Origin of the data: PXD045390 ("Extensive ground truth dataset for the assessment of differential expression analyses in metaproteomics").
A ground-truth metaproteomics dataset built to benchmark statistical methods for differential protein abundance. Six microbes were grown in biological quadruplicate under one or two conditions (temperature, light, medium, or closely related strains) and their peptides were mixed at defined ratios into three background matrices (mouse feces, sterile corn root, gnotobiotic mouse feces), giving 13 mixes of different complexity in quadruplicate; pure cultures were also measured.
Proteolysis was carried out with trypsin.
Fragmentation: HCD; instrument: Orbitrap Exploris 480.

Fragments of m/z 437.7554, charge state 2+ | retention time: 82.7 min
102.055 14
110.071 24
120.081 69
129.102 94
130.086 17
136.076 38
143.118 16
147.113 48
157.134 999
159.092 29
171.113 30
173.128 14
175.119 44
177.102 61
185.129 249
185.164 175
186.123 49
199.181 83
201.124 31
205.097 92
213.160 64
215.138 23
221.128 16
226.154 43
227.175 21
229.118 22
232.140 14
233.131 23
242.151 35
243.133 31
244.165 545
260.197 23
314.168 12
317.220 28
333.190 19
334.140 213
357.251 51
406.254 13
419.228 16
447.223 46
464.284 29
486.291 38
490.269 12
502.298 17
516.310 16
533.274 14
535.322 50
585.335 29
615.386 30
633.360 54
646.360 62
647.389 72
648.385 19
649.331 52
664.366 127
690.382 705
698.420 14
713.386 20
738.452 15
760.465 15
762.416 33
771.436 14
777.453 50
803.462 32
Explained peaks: E immonium at 102.055; F immonium at 120.081; y1-H2O at 129.102; y1-NH3 at 130.086; int LG-CO at 143.118; y1 at 147.113; a2 at 157.134; int LG at 171.113; int GF-CO at 177.102; b2 at 185.129; int GF at 205.097; int EI-CO at 215.138; y2-H2O at 226.154; b3 at 242.151; int EI at 243.133; y2 at 244.165; int GFE at 334.140; y3 at 357.251; int LGFE at 447.223; y4 at 486.291; y5 at 633.360; y6 at 690.382; y7 at 803.462
Likeliest peptide: ALGFEIPK (confidence 99%)
Modifications: none
Elemental formula: C42H67N9O11
Mass error: +0.3 ppm
Share of listed intensity explained: 71%
Backbone bonds with an ion: 7 of 7
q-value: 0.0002
Residues whose order the peaks leave open: none